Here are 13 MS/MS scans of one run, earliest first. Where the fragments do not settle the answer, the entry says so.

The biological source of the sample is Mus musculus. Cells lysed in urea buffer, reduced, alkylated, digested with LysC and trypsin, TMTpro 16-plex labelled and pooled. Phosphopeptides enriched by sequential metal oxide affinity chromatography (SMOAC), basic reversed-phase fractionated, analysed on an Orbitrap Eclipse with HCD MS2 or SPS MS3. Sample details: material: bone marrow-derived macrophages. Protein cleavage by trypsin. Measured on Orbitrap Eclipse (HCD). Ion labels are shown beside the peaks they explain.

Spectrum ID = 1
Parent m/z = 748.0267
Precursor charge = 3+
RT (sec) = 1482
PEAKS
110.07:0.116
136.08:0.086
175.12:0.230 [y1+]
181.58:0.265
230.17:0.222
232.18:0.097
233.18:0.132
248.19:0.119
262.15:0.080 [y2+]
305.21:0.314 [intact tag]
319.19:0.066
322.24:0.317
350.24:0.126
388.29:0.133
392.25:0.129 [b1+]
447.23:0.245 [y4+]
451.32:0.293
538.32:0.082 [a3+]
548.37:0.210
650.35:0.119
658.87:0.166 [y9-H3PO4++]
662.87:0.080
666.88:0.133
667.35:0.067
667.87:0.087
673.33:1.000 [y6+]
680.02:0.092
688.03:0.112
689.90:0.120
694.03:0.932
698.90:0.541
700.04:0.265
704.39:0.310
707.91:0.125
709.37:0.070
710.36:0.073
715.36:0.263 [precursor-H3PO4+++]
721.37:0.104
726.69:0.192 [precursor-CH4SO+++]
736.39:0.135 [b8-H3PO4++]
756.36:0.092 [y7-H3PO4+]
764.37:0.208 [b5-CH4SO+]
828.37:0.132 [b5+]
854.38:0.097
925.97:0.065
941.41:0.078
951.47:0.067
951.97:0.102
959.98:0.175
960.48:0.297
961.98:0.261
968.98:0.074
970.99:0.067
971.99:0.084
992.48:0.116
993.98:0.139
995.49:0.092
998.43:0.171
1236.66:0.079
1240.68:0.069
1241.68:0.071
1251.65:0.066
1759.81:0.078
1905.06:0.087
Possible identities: {"(tmtpro)-SSSM(ox)DQK(tmtpro)T(ph)PEANSR": "confident"}

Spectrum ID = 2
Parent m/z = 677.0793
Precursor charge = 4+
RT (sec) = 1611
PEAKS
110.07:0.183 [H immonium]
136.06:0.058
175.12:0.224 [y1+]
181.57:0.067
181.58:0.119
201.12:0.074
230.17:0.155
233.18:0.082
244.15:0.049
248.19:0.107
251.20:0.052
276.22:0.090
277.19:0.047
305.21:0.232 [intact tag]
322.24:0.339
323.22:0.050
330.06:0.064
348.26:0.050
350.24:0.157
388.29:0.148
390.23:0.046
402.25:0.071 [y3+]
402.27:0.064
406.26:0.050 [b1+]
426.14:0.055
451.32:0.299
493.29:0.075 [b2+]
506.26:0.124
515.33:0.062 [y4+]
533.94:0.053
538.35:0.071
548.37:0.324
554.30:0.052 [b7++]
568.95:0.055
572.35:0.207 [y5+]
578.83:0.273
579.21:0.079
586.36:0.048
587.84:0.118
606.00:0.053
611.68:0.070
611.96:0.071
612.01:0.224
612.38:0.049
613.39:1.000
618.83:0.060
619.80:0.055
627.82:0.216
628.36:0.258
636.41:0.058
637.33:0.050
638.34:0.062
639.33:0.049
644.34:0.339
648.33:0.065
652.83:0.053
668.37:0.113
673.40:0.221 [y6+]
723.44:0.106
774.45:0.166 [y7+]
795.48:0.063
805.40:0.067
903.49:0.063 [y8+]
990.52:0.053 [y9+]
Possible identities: {"(tmtpro)-TSPSHHRQPS(ph)DTSETTGLVQR": "possible", "(tmtpro)-TSPSHHRQPSDT(ph)SETTGLVQR": "unlikely", "(tmtpro)-TSPS(ph)HHRQPSDTSETTGLVQR": "unlikely", "(tmtpro)-TSPSHHRQPSDTS(ph)ETTGLVQR": "unlikely"}
Same sequence; the site is what is uncertain.

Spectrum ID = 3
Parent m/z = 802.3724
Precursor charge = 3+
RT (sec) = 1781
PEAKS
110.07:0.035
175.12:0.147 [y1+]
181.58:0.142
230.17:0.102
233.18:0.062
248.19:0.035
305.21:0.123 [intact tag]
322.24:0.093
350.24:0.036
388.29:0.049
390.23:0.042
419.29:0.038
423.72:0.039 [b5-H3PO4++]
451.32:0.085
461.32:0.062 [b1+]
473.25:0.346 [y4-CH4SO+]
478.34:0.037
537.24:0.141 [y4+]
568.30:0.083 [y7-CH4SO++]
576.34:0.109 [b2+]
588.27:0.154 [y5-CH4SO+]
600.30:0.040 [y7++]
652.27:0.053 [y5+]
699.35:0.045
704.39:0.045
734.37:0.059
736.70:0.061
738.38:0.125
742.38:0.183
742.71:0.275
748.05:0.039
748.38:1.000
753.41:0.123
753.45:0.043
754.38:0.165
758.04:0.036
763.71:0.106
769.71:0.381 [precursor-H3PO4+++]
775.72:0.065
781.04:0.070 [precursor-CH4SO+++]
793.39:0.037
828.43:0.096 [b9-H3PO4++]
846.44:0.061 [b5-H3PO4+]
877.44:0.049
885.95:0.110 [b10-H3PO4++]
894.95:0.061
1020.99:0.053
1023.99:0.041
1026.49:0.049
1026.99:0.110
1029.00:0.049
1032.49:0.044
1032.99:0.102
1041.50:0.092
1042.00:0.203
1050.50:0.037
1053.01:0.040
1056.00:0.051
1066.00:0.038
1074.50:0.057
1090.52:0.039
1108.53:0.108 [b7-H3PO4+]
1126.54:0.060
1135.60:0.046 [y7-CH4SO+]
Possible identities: {"(tmtpro)-RDNSS(ph)FDK(tmtpro)DDSQM(ox)R": "likely", "(tmtpro)-RDNS(ph)SFDK(tmtpro)DDSQM(ox)R": "unlikely"}
Same sequence; the site is what is uncertain.

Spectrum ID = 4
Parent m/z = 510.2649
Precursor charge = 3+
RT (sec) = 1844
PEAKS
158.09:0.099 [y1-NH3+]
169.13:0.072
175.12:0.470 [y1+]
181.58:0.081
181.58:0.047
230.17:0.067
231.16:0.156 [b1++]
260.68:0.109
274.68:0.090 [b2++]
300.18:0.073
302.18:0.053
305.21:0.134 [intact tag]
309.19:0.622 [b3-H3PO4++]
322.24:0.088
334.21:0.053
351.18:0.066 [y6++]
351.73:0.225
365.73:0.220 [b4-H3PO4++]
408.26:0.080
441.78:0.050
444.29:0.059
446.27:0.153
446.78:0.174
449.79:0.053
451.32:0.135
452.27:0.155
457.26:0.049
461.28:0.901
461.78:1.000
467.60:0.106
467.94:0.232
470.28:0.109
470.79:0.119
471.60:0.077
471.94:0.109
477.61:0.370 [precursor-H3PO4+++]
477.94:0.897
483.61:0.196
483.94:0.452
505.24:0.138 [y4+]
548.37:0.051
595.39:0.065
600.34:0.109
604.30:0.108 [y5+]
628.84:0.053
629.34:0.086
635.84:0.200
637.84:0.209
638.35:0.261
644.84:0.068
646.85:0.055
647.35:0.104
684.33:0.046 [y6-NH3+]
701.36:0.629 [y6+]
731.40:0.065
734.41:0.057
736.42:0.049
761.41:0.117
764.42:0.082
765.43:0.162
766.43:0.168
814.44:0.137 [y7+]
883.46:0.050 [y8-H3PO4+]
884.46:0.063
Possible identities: {"(tmtpro)-RSS(ph)LPVSNER": "probable", "(tmtpro)-RS(ph)SLPVSNER": "unlikely"}
Same sequence; the site is what is uncertain.
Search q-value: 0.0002

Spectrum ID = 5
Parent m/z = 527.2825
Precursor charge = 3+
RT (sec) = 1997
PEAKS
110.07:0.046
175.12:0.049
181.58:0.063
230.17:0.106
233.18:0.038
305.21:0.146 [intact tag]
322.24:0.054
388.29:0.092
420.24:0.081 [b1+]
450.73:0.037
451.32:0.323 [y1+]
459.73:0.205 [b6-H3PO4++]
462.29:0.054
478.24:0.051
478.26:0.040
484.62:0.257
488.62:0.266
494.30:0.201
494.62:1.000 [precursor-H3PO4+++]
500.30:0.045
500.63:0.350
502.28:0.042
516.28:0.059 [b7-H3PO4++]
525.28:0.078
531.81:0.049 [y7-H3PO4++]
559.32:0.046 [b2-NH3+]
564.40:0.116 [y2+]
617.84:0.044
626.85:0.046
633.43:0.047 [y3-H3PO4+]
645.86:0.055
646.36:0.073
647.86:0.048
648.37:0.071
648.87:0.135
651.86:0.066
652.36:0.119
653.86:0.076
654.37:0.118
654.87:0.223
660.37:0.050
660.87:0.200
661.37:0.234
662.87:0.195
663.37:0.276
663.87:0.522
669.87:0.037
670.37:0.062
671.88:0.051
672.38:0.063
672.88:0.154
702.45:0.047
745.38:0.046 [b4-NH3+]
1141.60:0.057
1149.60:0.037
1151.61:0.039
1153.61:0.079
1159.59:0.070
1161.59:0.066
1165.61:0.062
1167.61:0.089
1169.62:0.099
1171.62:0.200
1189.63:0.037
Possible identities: {"(tmtpro)-DREGSS(ph)LK(tmtpro)": "likely", "(tmtpro)-DREGS(ph)SLK(tmtpro)": "unlikely"}
Same sequence; the site is what is uncertain.

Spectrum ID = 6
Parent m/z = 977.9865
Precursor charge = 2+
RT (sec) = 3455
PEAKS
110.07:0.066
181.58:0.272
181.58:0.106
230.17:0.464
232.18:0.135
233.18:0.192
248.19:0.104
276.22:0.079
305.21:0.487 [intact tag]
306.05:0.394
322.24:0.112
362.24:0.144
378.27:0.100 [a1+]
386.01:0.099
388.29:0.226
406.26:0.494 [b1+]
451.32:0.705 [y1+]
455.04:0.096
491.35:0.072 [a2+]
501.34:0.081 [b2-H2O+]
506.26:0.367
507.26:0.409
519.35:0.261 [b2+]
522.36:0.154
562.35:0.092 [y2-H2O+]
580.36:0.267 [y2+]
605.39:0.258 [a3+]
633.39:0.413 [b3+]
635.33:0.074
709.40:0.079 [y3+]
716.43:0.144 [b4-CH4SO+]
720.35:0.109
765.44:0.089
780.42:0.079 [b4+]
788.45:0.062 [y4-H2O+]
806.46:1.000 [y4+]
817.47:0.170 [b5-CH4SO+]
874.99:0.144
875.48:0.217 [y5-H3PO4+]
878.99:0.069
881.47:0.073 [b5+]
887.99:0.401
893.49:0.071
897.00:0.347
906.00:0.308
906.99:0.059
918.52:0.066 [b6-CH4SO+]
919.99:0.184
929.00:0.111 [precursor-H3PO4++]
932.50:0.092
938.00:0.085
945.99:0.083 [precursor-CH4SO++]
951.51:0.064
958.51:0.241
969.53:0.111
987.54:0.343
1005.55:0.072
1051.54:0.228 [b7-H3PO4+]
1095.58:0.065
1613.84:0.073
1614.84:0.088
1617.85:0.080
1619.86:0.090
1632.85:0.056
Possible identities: {"(tmtpro)-TLNM(ox)TTS(ph)PEEK(tmtpro)": "likely", "(tmtpro)-TLNM(ox)TT(ph)SPEEK(tmtpro)": "unlikely"}
Same sequence; the site is what is uncertain.

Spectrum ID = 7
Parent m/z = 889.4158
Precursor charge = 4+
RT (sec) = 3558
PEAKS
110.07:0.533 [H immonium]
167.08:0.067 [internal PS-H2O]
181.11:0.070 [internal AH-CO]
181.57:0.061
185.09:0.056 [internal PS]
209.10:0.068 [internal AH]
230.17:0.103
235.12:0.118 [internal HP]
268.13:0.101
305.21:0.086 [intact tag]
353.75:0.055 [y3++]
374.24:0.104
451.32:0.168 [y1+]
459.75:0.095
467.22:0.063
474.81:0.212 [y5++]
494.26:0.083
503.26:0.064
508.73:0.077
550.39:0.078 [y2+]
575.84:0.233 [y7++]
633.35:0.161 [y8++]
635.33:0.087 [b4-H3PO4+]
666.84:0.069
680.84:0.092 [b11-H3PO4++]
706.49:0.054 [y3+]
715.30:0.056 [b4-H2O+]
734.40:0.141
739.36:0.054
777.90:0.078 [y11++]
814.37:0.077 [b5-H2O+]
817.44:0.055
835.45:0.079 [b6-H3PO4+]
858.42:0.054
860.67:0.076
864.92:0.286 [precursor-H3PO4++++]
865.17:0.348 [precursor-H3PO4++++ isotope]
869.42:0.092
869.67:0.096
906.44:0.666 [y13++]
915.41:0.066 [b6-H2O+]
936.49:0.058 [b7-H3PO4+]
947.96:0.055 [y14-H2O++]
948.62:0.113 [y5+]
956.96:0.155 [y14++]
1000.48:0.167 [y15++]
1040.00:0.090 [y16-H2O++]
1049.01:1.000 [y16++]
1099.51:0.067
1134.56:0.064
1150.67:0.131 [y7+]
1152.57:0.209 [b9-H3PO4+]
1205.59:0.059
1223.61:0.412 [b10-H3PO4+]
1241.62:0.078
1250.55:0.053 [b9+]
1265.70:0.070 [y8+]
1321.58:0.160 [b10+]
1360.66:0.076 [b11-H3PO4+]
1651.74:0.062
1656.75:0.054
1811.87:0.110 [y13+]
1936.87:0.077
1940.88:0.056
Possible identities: {"(tmtpro)-S(ph)SSSVTTSEAHPSTPC(cam)SSDDSDLERVK(tmtpro)": "likely", "(tmtpro)-SS(ph)SSVTTSEAHPSTPC(cam)SSDDSDLERVK(tmtpro)": "unlikely", "(tmtpro)-SSS(ph)SVTTSEAHPSTPC(cam)SSDDSDLERVK(tmtpro)": "unlikely"}
Same sequence; the site is what is uncertain.

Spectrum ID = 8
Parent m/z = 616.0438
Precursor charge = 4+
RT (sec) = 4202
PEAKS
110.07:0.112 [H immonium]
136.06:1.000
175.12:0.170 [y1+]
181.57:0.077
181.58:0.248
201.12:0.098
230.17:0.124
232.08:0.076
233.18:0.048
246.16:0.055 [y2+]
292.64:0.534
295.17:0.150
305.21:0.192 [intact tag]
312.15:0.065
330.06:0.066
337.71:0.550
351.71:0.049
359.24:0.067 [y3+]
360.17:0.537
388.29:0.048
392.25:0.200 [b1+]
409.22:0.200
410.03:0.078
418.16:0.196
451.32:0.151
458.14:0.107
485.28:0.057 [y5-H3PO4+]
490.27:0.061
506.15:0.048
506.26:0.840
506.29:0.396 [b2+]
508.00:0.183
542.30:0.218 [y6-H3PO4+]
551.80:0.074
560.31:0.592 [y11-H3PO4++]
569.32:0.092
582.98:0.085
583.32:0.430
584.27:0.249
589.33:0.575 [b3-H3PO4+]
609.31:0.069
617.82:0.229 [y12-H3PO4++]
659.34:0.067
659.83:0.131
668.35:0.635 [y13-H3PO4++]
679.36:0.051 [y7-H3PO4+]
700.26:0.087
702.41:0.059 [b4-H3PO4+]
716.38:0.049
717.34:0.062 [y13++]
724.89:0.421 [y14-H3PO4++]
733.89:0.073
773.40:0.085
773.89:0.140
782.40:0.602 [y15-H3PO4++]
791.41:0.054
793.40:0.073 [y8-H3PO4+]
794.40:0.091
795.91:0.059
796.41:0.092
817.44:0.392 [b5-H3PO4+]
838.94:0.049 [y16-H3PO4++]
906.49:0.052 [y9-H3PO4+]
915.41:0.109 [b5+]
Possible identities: {"(tmtpro)-SNT(ph)LDITDGRINHGGS(ph)LAR": "confident"}

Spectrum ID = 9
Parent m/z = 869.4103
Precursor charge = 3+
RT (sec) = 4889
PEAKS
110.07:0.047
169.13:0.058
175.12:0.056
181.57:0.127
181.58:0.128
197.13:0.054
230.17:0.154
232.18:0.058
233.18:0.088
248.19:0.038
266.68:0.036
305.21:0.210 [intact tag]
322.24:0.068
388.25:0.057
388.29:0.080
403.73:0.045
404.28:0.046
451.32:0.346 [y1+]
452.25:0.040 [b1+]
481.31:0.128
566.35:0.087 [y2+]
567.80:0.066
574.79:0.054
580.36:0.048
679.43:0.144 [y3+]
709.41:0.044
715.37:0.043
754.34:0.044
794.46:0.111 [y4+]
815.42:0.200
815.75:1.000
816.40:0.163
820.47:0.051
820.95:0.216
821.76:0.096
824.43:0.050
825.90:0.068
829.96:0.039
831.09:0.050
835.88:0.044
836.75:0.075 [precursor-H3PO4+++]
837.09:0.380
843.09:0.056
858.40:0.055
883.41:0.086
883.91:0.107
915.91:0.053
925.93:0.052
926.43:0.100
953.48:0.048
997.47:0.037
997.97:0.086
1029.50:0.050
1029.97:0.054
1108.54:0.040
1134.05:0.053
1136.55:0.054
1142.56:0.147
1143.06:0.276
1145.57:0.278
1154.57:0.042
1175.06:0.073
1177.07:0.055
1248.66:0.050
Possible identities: {"(tmtpro)-M(ox)FLS(ph)EESERSTDDIDK(tmtpro)": "unlikely", "(tmtpro)-M(ox)FLSEESERS(ph)TDDIDK(tmtpro)": "unlikely", "(tmtpro)-M(ox)FLSEES(ph)ERSTDDIDK(tmtpro)": "unlikely", "(tmtpro)-M(ox)FLSEESERST(ph)DDIDK(tmtpro)": "unlikely"}
Same sequence; the site is what is uncertain.

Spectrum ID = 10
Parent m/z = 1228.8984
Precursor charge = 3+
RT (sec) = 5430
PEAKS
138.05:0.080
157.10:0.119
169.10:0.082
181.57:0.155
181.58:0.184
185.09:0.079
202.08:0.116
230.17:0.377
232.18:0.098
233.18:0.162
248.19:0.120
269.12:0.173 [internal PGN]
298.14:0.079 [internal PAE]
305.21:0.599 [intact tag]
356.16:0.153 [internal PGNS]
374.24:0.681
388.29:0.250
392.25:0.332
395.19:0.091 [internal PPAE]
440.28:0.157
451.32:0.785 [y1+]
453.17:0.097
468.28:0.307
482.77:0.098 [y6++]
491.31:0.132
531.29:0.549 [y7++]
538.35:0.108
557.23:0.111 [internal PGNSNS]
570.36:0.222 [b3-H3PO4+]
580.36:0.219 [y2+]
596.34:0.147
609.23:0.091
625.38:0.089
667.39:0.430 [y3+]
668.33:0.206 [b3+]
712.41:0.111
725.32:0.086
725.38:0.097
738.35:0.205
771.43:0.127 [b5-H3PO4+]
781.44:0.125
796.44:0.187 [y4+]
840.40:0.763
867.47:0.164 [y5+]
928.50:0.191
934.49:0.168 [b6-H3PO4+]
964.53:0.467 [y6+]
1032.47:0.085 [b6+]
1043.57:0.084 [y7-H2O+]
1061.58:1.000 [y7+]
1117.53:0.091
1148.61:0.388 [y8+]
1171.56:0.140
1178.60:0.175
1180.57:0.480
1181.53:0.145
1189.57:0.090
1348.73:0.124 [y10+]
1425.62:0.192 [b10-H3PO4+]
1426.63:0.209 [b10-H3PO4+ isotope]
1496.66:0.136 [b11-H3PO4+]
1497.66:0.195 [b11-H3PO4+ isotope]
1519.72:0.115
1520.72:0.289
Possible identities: {"(tmtpro)-S(ph)PVSNYSEC(cam)DAPGNSNSSVSISPPAESEK(tmtpro)": "confident"}

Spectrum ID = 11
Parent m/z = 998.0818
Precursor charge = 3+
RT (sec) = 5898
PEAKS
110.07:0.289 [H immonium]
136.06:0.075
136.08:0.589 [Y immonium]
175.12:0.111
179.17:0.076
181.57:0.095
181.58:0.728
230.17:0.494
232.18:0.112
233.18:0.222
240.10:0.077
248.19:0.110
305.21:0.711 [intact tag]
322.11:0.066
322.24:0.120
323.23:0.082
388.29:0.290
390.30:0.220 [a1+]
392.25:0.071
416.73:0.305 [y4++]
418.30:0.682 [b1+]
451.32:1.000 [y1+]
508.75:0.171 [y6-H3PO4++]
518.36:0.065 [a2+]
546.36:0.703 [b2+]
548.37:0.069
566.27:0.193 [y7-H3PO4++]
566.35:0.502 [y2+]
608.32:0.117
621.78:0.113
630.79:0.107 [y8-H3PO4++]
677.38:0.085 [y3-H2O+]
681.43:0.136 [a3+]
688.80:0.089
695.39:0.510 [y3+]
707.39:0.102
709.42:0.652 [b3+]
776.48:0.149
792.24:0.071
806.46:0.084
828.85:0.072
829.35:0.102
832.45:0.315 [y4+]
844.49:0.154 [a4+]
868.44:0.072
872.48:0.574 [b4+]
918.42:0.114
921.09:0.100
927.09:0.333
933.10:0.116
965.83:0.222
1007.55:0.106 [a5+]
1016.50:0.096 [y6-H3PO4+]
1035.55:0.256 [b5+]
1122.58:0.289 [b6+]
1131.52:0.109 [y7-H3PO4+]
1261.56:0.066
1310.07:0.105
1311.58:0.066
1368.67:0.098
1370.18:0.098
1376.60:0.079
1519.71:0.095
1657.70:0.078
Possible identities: {"(tmtpro)-LQYYYSTS(ph)EDEDS(ph)DHEDK(tmtpro)": "likely", "(tmtpro)-LQYYYST(ph)SEDEDS(ph)DHEDK(tmtpro)": "unlikely"}
Same sequence; the site is what is uncertain.

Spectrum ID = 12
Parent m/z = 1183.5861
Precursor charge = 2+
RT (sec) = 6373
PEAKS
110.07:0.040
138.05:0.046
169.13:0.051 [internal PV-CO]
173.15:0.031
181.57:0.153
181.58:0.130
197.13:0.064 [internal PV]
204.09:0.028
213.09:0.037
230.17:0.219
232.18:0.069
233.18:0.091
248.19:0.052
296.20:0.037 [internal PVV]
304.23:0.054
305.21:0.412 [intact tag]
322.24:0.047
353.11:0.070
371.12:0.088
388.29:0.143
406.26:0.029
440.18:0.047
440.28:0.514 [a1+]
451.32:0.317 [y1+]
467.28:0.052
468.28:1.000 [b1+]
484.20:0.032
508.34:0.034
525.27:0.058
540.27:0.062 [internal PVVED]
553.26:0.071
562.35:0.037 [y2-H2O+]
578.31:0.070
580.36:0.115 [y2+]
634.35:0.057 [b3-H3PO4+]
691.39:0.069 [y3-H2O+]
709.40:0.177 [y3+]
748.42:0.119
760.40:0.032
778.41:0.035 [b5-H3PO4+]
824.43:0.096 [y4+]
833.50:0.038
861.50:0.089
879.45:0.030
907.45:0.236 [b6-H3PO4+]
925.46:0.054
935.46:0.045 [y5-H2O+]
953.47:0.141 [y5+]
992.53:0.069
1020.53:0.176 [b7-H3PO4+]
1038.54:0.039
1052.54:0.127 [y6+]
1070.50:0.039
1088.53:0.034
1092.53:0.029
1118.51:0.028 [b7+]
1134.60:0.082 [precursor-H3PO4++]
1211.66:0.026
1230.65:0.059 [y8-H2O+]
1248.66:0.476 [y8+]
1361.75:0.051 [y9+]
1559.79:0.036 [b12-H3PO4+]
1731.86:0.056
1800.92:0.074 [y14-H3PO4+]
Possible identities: {"(tmtpro)-YPS(ph)GSEIPVVEDEEK(tmtpro)": "probable", "(tmtpro)-YPSGS(ph)EIPVVEDEEK(tmtpro)": "unlikely"}
Same sequence; the site is what is uncertain.
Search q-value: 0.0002

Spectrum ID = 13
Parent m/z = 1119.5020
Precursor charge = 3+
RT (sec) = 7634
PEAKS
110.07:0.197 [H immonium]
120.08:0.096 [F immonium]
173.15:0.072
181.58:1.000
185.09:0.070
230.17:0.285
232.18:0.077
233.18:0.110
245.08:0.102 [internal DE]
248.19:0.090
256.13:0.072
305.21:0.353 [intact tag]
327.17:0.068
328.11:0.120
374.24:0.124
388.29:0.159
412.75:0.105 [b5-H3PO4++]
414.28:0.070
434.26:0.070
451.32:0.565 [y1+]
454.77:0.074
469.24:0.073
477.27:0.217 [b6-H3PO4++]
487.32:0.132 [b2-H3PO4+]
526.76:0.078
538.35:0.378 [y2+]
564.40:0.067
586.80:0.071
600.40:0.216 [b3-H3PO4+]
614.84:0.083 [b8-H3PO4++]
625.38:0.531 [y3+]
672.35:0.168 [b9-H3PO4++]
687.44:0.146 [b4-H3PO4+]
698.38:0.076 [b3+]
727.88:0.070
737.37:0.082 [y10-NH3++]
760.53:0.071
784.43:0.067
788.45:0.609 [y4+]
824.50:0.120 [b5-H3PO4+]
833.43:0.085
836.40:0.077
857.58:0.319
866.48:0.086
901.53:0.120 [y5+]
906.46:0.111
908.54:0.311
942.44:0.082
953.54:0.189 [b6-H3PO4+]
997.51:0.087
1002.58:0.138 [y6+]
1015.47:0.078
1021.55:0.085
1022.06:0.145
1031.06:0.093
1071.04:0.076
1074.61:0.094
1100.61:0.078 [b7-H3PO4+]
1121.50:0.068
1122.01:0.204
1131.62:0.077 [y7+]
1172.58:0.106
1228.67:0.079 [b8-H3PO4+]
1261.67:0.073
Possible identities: {"(tmtpro)-S(ph)LLSHEFQDET(ph)DTEEETLYSSK(tmtpro)": "possible", "(tmtpro)-S(ph)LLSHEFQDETDT(ph)EEETLYSSK(tmtpro)": "possible"}
Same sequence; the site is what is uncertain.